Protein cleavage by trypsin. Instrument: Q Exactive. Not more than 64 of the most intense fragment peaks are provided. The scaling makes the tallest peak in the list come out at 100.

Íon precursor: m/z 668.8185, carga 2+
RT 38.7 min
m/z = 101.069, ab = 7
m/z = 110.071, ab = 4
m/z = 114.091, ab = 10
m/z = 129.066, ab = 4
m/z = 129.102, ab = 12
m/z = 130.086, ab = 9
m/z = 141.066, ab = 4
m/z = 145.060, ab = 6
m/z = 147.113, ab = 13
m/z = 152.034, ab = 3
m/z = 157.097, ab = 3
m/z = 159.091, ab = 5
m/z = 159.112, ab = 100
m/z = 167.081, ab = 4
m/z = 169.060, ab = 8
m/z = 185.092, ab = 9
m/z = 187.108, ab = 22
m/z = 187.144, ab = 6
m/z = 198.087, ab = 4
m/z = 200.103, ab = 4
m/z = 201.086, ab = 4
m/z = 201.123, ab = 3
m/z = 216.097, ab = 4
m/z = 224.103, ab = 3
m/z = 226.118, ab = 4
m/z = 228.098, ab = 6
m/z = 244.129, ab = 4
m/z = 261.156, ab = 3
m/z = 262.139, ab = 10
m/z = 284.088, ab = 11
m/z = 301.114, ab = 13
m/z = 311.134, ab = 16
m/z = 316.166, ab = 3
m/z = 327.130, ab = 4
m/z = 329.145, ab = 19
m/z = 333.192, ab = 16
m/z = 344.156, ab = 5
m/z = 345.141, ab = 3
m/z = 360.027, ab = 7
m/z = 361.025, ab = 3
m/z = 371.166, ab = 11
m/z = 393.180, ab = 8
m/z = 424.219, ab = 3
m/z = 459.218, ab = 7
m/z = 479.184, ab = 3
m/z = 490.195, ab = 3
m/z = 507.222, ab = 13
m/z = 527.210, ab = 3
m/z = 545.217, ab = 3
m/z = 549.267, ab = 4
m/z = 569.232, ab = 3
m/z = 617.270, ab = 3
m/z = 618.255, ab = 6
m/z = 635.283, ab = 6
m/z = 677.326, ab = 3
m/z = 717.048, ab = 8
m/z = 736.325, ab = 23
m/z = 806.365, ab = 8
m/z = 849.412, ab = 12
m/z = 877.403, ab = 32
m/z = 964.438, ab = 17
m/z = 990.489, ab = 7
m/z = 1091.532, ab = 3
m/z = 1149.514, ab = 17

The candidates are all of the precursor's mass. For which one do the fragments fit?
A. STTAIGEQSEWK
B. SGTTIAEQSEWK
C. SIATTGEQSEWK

B, that is, SGTTIAEQSEWK. Series b and y, matched ions: 5 for A, 9 for B and 7 for C.

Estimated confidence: probable, 90%
Peak assignments: [(147.113, "y1"), (333.192, "y2"), (549.267, "y4"), (677.326, "y5"), (806.365, "y6"), (877.403, "y7"), (990.489, "y8"), (1091.532, "y9"), (145.060, "b2"), (129.102, "y1-H2O"), (130.086, "y1-NH3"), (316.166, "y2-NH3"), (228.098, "b3-H2O"), (329.145, "b4-H2O"), (327.130, "EQS-H2O internal"), (345.141, "EQS internal"), (101.069, "immonium Q"), (159.091, "immonium W")]
Apparently also in the isolation window: SVGQDLTQNMDK, charge 2, m/z 668.31; its peaks: b2 187.108, b3 244.129, y2 262.139, y3 393.180, y4 507.222, y5 635.283, y6 736.325, y7 849.412, y8 964.438, y10 1149.514